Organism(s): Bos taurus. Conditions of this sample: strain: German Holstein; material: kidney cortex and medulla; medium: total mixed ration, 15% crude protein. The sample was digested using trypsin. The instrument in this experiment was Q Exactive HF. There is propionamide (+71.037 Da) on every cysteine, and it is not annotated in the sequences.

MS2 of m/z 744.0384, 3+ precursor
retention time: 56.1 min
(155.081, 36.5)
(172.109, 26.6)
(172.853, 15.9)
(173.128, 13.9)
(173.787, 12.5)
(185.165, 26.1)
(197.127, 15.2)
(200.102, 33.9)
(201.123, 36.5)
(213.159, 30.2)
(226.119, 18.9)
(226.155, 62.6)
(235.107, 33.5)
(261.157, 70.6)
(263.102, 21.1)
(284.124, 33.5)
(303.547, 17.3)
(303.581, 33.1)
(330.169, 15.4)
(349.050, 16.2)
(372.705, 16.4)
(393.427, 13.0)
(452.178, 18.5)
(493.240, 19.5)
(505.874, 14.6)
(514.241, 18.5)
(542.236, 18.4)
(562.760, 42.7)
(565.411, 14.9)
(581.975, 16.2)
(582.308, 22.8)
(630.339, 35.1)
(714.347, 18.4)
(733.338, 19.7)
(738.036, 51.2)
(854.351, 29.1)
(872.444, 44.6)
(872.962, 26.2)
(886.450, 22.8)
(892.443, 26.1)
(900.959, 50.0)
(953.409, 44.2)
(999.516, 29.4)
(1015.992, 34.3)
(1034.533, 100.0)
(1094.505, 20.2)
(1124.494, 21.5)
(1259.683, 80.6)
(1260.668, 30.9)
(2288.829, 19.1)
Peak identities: 261.157 [y2] | 1034.533 [y9] | 1259.683 [y11] | 630.339 [y11^2] | 872.444 [y15^2] | 900.959 [y16^2] | 1015.992 [y18^2] | 200.102 [b2] | 892.443 [y16-NH3^2] | 284.124 [b3-NH3] | 854.351 [b8-H2O] | 953.409 [b9-H2O] | 172.109 [a2] | 738.036 [p-H2O^3] | 155.081 [internal GP] | 197.127 [internal VP] | 226.155 [internal PK] | 235.107 [internal DF-CO] | 263.102 [internal DF]
Sequence: QATEGPCNVPKPGMLDFINK
Probability: 90%
Elemental formula: C97H156N26O30S2; Calculated monoisotopic mass: 2229.0922 Da; Precursor error: +0.5 ppm; Bonds covered: 6 of 19; Protein match: Enoyl-CoA delta isomerase 2 (ECI2, A0AAA9TZC7); Location: 70-89; Taxon: Bos taurus; Order taken from the database: Q1-A2, T3-E4, P6-V9, P10-K11, P12-I18, N19-K20